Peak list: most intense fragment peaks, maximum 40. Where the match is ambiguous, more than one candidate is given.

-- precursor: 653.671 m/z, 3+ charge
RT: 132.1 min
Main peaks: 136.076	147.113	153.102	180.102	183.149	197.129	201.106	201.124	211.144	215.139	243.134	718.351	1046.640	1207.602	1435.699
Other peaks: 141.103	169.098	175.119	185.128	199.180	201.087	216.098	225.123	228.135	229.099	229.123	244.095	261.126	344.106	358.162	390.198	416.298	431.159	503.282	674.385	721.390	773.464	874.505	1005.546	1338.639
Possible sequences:
1. ELAPLPMSDMTVEELRK (very high)
Mods: none; Theoretical neutral mass: 1957.9853 Da; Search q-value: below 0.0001; Protein: Protein vem-1 (vem-1, Q7YZW5); Measured neutral mass: 1957.991 Da; Order not shown by the fragments: E1-L2, A3-L5, S8-D9, L15-R16
Marked peaks: 147.113 y1, 416.298 y3, 674.385 y5, 773.464 y6, 874.505 y7, 1005.546 y8, 503.282 y8 2+, 1207.602 y10, 1338.639 y11, 1435.699 y12, 718.351 y12 2+, 243.134 b2, 225.123 b2-H2O, 215.139 a2, 141.103 int AP-CO, 169.098 int AP, 183.149 int PL-CO, 185.128 int LA, 201.106 int PM-CO, 201.124 int TV, 211.144 int PL, 229.099 int PM, 358.162 int VEE, 431.159 int PMSD

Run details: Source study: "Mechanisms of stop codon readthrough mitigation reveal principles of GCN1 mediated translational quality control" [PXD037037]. The study covers Caenorhabditis elegans and Homo sapiens. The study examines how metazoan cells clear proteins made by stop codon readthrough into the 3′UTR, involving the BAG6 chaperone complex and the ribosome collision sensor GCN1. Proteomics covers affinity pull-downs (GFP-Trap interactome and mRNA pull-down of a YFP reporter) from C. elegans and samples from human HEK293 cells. Proteolysis: trypsin. The instrument in this experiment was Q Exactive HF; ions were fragmented by HCD.